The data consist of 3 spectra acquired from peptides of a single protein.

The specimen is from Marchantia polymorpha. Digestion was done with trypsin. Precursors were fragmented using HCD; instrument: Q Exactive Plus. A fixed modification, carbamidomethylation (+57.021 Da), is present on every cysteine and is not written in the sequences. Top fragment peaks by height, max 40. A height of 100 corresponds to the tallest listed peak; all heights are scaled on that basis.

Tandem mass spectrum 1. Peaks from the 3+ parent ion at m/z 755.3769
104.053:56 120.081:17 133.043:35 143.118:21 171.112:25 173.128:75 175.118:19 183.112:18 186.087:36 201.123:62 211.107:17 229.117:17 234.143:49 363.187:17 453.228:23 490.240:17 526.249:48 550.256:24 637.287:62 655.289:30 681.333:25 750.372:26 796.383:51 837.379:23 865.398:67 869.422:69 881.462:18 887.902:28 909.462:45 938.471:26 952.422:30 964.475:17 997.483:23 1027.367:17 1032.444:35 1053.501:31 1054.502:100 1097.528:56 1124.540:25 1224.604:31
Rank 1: LGPNGVEEIMGLGQITEYESK (99%)
Fragment assignments: y2 (234.143), y3 (363.187), y4 (526.249), y5 (655.289), y7 (869.422), y8 (997.483), y9 (1054.502), y11 (1224.604), b2 (171.112), b8 (796.383), b9 (909.462), b11 (1097.528), y5-H2O (637.287), y8-H2O^2+ (490.240), a2 (143.118), int GQ (186.087), int VE-CO (201.123), int VE-H2O (211.107), int VE (229.117), immonium M (104.053)

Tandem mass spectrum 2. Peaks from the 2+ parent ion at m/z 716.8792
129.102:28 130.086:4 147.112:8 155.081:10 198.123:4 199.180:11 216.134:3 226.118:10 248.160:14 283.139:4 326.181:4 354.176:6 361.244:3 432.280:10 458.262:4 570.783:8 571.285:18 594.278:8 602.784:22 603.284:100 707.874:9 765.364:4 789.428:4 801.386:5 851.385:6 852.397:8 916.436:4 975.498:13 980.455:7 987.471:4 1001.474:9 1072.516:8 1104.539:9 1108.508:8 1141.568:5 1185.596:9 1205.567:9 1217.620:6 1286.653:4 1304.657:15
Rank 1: KSLEGEELDALTK (99%)
Fragment assignments: y1 (147.112), y2 (248.160), y3 (361.244), y4 (432.280), y7 (789.428), y9 (975.498), y10 (1104.539), y11 (1217.620), y12 (1304.657), b2 (216.134), b4 (458.262), b9 (1001.474), b10 (1072.516), b11 (1185.596), b12 (1286.653), y1-H2O (129.102), y1-NH3 (130.086), b2-H2O (198.123), prec-H2O^2+ (707.874)

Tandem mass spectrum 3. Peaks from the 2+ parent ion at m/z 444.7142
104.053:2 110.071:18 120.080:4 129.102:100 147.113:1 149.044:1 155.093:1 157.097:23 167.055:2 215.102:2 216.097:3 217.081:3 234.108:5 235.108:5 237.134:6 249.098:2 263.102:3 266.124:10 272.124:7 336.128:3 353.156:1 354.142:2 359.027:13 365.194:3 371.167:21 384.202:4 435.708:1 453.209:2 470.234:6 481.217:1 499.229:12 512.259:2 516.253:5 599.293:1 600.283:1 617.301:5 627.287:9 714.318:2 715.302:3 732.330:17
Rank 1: GVDFVHQS (99%)
Fragment assignments: y2 (234.108), y3 (371.167), y4 (470.234), y5 (617.301), y6 (732.330), b2 (157.097), b3 (272.124), y2-H2O (216.097), y2-NH3 (217.081), y3-H2O (353.156), y3-NH3 (354.142), y4-NH3 (453.209), y5-H2O (599.293), y6-H2O (714.318), y6-NH3 (715.302), a2 (129.102), prec-H2O^2+ (435.708), int VD (215.102), int DF-CO (235.108), int VH (237.134), int DF (263.102), int HQ (266.124), int VHQ (365.194), int FVH (384.202), int DFVH (499.229), int FVHQ (512.259), immonium H (110.071), immonium F (120.080)

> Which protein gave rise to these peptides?
Malate dehydrogenase (AXG93_4905s1040, A0A176VHL4).

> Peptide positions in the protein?
KSLEGEELDALTK (226-238), LGPNGVEEIMGLGQITEYESK (305-325), GVDFVHQS (341-348).

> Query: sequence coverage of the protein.
42/348 residues (12%).